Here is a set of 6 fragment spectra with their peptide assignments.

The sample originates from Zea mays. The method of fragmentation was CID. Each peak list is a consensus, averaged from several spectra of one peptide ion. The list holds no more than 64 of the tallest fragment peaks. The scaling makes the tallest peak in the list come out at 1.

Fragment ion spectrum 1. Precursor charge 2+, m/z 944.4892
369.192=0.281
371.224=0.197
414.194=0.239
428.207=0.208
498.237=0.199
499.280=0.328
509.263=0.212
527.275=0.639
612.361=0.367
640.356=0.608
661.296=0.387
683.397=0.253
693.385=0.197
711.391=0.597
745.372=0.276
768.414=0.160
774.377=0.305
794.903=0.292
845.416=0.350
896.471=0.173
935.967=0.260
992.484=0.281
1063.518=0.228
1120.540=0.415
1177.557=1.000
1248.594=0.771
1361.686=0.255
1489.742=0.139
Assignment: LGEVGALAGGAFALYEGHR
Match probability: 99%
Modifications: none | Intensity explained: 93% | Backbone bonds with an ion: 13 of 18 | Residues the ladder does not order: L1-E3, G5-A6, G17-R19
Peak annotations: y11 at 1177.557 | y12 at 1248.594 | b6 at 527.275 | b7 at 640.356 | b8 at 711.391 | y10 at 1120.540 | y5 at 661.296 | a7 at 612.361 | y7 at 845.416 | a6 at 499.280 | y6 at 774.377 | y16++ at 794.903 | y3 at 369.192 | y8 at 992.484 | y15++ at 745.372 | parent-NH3++ at 935.967 | y13 at 1361.686 | a8 at 683.397 | y9 at 1063.518 | b6-H2O at 509.263 | y4 at 498.237 | b8-H2O at 693.385 | b11 at 896.471 | b9 at 768.414 | y15 at 1489.742

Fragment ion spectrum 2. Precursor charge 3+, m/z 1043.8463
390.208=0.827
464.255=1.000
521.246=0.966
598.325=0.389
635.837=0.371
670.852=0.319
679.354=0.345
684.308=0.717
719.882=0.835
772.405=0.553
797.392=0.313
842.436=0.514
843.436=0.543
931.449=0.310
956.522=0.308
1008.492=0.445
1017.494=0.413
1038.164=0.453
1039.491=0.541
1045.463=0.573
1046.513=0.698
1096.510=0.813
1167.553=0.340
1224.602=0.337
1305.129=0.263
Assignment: HNVLPPNAIVSAGSVSSAC(cam)TAGGGQLYMWGK
Match probability: 90%
Modifications: carbamidomethylation on C19 | Intensity explained: 88% | Backbone bonds with an ion: 14 of 30 | Residues the ladder does not order: H1-L4, P5-N7, V10-G13, V15-C19, G23-Q25, W29-K31
Peak annotations: b4 at 464.255 | y4 at 521.246 | b15-H2O++ at 719.882 | y3 at 390.208 | y10 at 1096.510 | y5 at 684.308 | b7 at 772.405 | b8 at 843.436 | y9 at 1039.491 | b18-H2O++ at 842.436 | parent-NH3+++ at 1038.164 | b21-H2O++ at 1008.492 | b21++ at 1017.494 | b12-H2O++ at 598.325 | b13++ at 635.837 | b14++ at 679.354 | y11 at 1167.553 | b14-NH3++ at 670.852 | y6 at 797.392 | b19++ at 931.449 | b9 at 956.522 | b27++ at 1305.129

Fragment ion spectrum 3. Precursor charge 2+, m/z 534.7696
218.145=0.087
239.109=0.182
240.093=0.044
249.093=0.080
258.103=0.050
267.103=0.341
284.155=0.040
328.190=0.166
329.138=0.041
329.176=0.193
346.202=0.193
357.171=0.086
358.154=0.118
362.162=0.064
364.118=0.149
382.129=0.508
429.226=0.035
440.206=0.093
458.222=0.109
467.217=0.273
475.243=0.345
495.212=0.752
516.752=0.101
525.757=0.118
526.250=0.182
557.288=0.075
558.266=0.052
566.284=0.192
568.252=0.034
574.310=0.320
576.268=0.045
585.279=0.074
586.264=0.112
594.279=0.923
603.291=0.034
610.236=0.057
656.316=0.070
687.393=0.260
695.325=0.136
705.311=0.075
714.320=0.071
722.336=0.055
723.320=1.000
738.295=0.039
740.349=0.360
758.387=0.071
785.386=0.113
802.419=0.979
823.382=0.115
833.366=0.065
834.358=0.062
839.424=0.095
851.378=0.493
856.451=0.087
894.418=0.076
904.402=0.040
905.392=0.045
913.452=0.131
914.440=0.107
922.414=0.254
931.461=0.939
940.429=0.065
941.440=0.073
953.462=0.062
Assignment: HEDIVEQAK
Match probability: 99%
Modifications: none | Intensity explained: 86% | Backbone bonds with an ion: 8 of 8 | Residues the ladder does not order: none
Peak annotations: b6 at 723.320 | y7 at 802.419 | y8 at 931.461 | b5 at 594.279 | b4 at 495.212 | b3 at 382.129 | b7 at 851.378 | y4 at 475.243 | b2 at 267.103 | y5 at 574.310 | a4 at 467.217 | y6 at 687.393 | b8 at 922.414 | y3-NH3 at 329.176 | y3 at 346.202 | a5 at 566.284 | a2 at 239.109 | parent-NH3++ at 526.250 | y3-H2O at 328.190 | b3-H2O at 364.118 | a6 at 695.325 | y8-H2O at 913.452 | internal EDI at 358.154 | parent-H2O++ at 525.757 | a7 at 823.382 | y7-NH3 at 785.386 | y4-NH3 at 458.222 | y8-NH3 at 914.440 | y2 at 218.145 | internal VEQ at 357.171 | b2-H2O at 249.093 | a8 at 894.418 | b6-H2O at 705.311 | y5-NH3 at 557.288 | b7-H2O at 833.366 | b6++ at 362.162 | b7-NH3 at 834.358 | internal EQ at 258.103 | b8-NH3 at 905.392 | b5-H2O at 576.268 | internal EQ-H2O at 240.093 | internal EQA at 329.138 | b8-H2O at 904.402

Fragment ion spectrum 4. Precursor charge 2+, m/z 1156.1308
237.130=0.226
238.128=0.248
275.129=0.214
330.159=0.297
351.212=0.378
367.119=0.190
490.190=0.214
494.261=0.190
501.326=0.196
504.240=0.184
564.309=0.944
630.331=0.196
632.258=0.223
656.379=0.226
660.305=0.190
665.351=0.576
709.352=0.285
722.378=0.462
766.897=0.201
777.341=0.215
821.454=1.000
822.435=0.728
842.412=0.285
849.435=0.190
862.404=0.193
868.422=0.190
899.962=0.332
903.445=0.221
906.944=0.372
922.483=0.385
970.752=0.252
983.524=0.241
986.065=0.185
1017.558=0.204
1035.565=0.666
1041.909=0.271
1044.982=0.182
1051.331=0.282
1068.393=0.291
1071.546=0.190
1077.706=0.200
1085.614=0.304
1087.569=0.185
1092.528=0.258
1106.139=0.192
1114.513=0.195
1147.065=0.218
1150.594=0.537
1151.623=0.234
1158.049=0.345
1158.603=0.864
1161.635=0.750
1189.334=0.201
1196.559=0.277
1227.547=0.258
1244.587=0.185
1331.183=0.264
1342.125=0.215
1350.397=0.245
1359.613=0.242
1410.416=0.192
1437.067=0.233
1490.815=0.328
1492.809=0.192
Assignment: HVLDVTGVTIDPTSLFDIQIK
Match probability: 99%
Modifications: none | Intensity explained: 38% | Backbone bonds with an ion: 10 of 20 | Residues the ladder does not order: L3-V5, P12-D17, I18-K21
Peak annotations: b8 at 821.454 | b5 at 564.309 | y10 at 1161.635 | b10 at 1035.565 | b6 at 665.351 | b11 at 1150.594 | b7 at 722.378 | b9 at 922.483 | y13 at 1490.815 | internal TID at 330.159 | b14-H2O++ at 709.352 | b2 at 237.130 | b10-H2O at 1017.558 | y4 at 501.326 | y11-NH3++ at 630.331 | y20++ at 1087.569 | internal FDIQ at 504.240

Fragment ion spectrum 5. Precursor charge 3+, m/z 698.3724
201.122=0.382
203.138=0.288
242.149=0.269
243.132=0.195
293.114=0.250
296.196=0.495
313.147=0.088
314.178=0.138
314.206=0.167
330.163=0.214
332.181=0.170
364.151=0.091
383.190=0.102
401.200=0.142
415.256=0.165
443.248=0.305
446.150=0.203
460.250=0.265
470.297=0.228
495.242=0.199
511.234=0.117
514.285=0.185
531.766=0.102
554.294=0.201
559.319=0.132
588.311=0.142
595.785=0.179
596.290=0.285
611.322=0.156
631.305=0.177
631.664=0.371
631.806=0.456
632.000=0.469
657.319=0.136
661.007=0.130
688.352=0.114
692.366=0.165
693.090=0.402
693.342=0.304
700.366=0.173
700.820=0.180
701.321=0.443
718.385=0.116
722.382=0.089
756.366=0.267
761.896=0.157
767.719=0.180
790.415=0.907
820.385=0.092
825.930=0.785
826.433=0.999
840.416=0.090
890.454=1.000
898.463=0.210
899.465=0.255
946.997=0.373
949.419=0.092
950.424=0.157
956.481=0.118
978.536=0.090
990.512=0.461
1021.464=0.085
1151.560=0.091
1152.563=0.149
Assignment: ISIEAGSTLGWQKYVGAQGK
Match probability: 99%
Modifications: none | Intensity explained: 54% | Backbone bonds with an ion: 12 of 19 | Residues the ladder does not order: T8-L9, G10-W11, Q12-K13, G16-K20
Peak annotations: y17++ at 890.454 | y16++ isotope at 826.433 | y15++ at 790.415 | y16++ at 825.930 | b3-H2O at 296.196 | y18+++ isotope at 632.000 | y19++ at 990.512 | b2 at 201.122 | y18++ at 946.997 | y18+++ at 631.664 | b4 at 443.248 | y5 at 460.250 | internal SIE at 330.163 | b5 at 514.285 | b3 at 314.206 | parent-H2O+++ at 692.366 | a4 at 415.256 | y14++ at 761.896 | y11++ at 611.322 | internal SIEA at 401.200 | y3-H2O at 314.178 | y6 at 559.319 | y13++ at 718.385 | y9 at 978.536 | y7 at 722.382

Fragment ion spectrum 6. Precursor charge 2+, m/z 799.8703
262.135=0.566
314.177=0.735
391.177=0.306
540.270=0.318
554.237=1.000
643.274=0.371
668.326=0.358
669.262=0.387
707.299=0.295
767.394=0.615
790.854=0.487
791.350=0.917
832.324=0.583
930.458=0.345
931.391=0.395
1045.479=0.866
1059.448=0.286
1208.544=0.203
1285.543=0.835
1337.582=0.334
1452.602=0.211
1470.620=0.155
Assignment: KGQPEGAVYDYEDK
Match probability: 99%
Modifications: none | Intensity explained: 100% | Backbone bonds with an ion: 11 of 13 | Residues the ladder does not order: P4-E5, G6-A7
Peak annotations: y4 at 554.237 | parent-NH3++ at 791.350 | b10 at 1045.479 | y11 at 1285.543 | b3 at 314.177 | b8 at 767.394 | y6 at 832.324 | y2 at 262.135 | parent-H2O++ at 790.854 | y7 at 931.391 | y5 at 669.262 | y11++ at 643.274 | b7 at 668.326 | b9 at 930.458 | b12 at 1337.582 | b5 at 540.270 | y3 at 391.177 | y12++ at 707.299 | y9 at 1059.448 | b13 at 1452.602 | b11 at 1208.544 | y13 at 1470.620